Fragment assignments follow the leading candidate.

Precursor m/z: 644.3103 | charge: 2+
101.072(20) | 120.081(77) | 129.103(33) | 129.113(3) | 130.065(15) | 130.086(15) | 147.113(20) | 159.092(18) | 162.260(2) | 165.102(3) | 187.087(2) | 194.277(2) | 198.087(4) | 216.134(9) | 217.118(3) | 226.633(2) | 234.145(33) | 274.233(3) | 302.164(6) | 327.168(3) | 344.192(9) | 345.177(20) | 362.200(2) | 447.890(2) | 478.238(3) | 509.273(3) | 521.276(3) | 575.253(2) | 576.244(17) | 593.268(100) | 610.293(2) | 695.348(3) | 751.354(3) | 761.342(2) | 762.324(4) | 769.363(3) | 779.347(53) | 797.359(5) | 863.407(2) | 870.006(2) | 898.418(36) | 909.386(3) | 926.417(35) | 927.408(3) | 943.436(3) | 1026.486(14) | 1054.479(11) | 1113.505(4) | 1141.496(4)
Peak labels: {"147.11": "y(1) +K", "234.15": "y(2) +S", "362.20": "y(3) +Q", "509.27": "y(4) +F", "695.35": "y(5) +W", "478.24": "b(4)", "593.27": "b(5) +D", "779.35": "b(6) +W", "926.42": "b(7) +F", "1054.48": "b(8) +Q", "1141.50": "b(9) +S", "129.10": "y(1)-H2O", "130.09": "y(1)-NH3", "216.13": "y(2)-H2O", "217.12": "y(2)-NH3", "344.19": "y(3)-H2O", "345.18": "y(3)-NH3", "1113.51": "y(9)-H2O", "575.25": "b(5)-H2O", "576.24": "b(5)-NH3", "761.34": "b(6)-H2O", "762.32": "b(6)-NH3", "909.39": "b(7)-NH3", "129.11": "a(1)", "751.35": "a(6)", "898.42": "a(7)", "1026.49": "a(8)", "101.07": "immonium Q", "120.08": "immonium F", "159.09": "immonium W"}
Candidate sequences:
1. RSFSDWFQSK (very strong, 99%)
Formula: C59H82N16O17; Theoretical neutral mass: 1286.6044 Da; Precursor error: +1.3 ppm; Bonds covered: 6 of 9

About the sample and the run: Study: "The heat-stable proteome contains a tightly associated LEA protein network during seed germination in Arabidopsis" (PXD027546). The sample derives from Arabidopsis thaliana. Recorded for this sample: strain: Col-0; genotype: wild type; extract: heat-stable protein fraction. Digestion of the proteins employed trypsin. How were the spectra acquired? On Q Exactive HF, using HCD.